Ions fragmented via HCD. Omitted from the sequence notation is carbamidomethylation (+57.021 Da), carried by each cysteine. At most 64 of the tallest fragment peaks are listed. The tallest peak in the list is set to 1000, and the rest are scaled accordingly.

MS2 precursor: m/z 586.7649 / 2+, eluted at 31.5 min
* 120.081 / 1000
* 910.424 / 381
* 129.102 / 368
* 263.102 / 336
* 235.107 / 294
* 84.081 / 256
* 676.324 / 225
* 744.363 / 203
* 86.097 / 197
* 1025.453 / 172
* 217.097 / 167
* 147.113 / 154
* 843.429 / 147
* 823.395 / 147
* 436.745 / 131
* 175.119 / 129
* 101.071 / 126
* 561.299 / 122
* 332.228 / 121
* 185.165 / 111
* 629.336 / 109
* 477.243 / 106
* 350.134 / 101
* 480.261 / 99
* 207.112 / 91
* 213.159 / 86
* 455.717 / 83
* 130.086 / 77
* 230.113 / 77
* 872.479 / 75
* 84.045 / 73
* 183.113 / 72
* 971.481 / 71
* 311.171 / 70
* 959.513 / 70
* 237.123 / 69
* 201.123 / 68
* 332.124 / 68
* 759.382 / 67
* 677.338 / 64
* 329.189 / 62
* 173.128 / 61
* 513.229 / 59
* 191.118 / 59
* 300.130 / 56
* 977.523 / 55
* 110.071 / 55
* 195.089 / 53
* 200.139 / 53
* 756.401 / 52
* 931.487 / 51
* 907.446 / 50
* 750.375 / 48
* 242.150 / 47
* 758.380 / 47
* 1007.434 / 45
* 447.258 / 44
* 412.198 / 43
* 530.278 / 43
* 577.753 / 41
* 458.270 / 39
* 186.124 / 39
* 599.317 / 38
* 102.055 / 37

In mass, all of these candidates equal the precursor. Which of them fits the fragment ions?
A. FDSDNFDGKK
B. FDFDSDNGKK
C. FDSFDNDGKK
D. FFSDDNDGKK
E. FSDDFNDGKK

Answer: C
For the b and y ions, the match counts are 11 for A, 8 for B, 13 for C, 7 for D and 10 for E.

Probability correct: 0.99
Interpreted peaks: y1 147.113, y3 332.228, y4 447.258, y5 561.299, y6 676.324, y7 823.395, y7++ 412.198, y8 910.424, y8++ 455.717, y9 1025.453, y9++ 513.229, b2 263.102, b3 350.134, y1-H2O 129.102, y1-NH3 130.086, y9-H2O 1007.434, b3-H2O 332.124, a2 235.107, parent-H2O++ 577.753, internal GK 186.124, imm. K-NH3 84.081, imm. F 120.081